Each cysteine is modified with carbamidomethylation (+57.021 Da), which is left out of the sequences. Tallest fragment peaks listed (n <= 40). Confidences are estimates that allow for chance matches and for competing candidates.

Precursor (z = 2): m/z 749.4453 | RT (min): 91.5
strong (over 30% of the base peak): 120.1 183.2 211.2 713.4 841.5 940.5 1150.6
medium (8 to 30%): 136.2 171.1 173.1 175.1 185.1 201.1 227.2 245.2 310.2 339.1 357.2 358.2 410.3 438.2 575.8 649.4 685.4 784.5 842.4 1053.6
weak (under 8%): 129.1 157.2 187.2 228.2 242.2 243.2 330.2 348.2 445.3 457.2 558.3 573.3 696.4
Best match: SLFPLVGAPGVTALR
Confidence in the match: 99%
Alternative assignments: none
Elemental formula: C70H116N18O18 | Error: +3.0 ppm | Neutral mass: 1496.876 Da | Order not shown by the fragments: S1-L2, P9-L14
Annotated peaks:
  120.1 imm F
  157.2 y1-H2O
  173.1 a2
  175.1 y1
  183.2 b2-H2O
  201.1 b2
  330.2 b3-H2O
  348.2 b3
  357.2 y7 2+
  445.3 b4
  558.3 b5
  575.8 y12 2+
  649.4 y13 2+
  713.4 y7
  784.5 y8
  841.5 y9
  842.4 y9 isotope
  940.5 y10
  1053.6 y11
  1150.6 y12

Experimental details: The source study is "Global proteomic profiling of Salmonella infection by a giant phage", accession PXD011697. Taxon: Salmonella phage SPN3US. Sample details: material: cells; medium: M9CA medium with glucose. Digest: trypsin. Run on Orbitrap Fusion Lumos. Expect fragment mass errors of up to 0.5 m/z.